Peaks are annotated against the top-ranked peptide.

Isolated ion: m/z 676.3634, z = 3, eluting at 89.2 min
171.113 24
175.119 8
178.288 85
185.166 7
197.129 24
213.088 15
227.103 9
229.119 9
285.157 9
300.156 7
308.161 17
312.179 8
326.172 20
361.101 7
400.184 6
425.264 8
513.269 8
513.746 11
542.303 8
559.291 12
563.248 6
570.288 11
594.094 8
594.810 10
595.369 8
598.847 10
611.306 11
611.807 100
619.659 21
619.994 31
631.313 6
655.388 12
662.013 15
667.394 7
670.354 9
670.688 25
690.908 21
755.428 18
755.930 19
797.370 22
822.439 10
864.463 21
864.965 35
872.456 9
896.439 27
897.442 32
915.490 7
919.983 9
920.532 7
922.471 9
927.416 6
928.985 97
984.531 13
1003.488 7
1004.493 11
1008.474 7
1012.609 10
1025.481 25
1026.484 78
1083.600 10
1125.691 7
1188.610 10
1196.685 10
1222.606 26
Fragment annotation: 171.113 is b2; 175.119 is y1; 300.156 is b3; 312.179 is y2; 425.264 is y3; 542.303 is y9^2+; 595.369 is y5; 598.847 is y10^2+; 619.659 is y15^3+; 619.994 is y15^3+ 13C; 655.388 is y11^2+; 670.354 is precursor-H2O^3+; 670.688 is precursor-NH3^3+; 690.908 is y12^2+; 755.428 is y13^2+; 755.930 is y13^2+ 13C; 864.463 is y14^2+; 864.965 is y14^2+ 13C; 919.983 is y15-H2O^2+; 920.532 is y8-CH4SO; 928.985 is y15^2+; 984.531 is y8; 1083.600 is y9; 1196.685 is y10
Proposed peptides: {"GIEW(diox)EALLVEM(ox)LGLLHR": 0.90}
Modified residues: dioxidation on W4 and oxidation on M11
Error: +6.2 ppm
Bond coverage: 12 of 16
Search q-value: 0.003
Protein match: DNA polymerase III subunit tau (dnaX, P06710)
Location: 275-291
Protein's organism: Escherichia coli
Measured neutral mass: 2026.068 Da

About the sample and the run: The sample was prepared from Escherichia coli. Recorded for this sample: fraction: peptide SEC fraction 8. Proteins were digested with trypsin. Peptides were fragmented with HCD and the spectra were recorded on Orbitrap Fusion Lumos.